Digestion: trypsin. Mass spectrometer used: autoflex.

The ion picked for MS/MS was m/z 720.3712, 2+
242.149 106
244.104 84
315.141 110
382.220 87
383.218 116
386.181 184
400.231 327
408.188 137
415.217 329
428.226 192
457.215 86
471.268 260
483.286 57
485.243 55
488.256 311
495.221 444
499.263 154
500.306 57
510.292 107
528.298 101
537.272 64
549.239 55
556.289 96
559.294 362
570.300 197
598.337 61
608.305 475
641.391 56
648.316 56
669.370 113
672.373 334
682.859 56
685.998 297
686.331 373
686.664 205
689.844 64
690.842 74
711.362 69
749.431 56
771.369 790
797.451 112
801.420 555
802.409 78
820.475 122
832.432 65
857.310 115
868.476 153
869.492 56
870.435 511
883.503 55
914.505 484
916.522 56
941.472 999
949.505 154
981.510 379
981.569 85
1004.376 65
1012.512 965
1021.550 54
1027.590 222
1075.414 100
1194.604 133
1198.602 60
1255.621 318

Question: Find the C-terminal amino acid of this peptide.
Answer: Lysine (K).

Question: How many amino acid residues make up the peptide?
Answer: 13 residues in total.

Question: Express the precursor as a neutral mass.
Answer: 1438.728 Da, where the mass equals 2 times (m/z − 1.00728).

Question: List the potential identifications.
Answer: ALGWAAVYLSTC[+57.0215]K
Confidence: 99%

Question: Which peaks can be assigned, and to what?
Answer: 242.149 is b3+ | 315.141 is internal GWA | 386.181 is internal GWAA | 400.231 is a4+ | 408.188 is y3+ | 428.226 is b4+ | 471.268 is a5+ | 495.221 is y4+ | 499.263 is b5+ | 570.300 is b6+ | 608.305 is y5+ | 669.370 is b7+ | 711.362 is parent-H2O++ | 771.369 is y6+ | 832.432 is b8+ | 870.435 is y7+ | 941.472 is y8+ | 1012.512 is y9+

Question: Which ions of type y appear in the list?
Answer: y3, y4, y5, y6, y7, y8 and y9.

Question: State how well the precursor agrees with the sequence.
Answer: Theoretical m/z 720.3712; mass error 0.0 ppm.